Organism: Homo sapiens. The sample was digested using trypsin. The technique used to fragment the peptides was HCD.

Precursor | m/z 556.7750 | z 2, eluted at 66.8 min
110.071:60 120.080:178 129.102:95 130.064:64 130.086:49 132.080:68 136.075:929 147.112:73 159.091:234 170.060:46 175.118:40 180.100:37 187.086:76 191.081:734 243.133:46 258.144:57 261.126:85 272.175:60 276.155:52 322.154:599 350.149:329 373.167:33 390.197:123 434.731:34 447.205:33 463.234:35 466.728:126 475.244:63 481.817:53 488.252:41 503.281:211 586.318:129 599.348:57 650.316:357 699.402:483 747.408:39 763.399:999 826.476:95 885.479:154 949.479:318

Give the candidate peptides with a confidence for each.
YWLM[Oxidation]LNEK
Estimated confidence: 99%

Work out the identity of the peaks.
129.102 → y(1)-H2O
130.086 → y(1)-NH3
136.075 → imm. Y
147.112 → y(1)
159.091 → imm. W
258.144 → y(2)-H2O
261.126 → LM[Oxidation] internal
276.155 → y(2)
322.154 → a(2)
350.149 → b(2)
373.167 → y(3)-NH3
390.197 → y(3)
447.205 → WLM[Oxidation] internal
463.234 → b(3)
466.728 → y(7)-NH3 2+
475.244 → y(7) 2+
488.252 → LM[Oxidation]LN internal
503.281 → y(4)
586.318 → y(5)-CH4SO
650.316 → y(5)
699.402 → y(6)-CH4SO
763.399 → y(6)
885.479 → y(7)-CH4SO
949.479 → y(7)

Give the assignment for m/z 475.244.
That peak, m/z 475.244, is y(7) 2+: the last 7 residues (WLMLNEK), charge 2+.

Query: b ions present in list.
b2 and b3.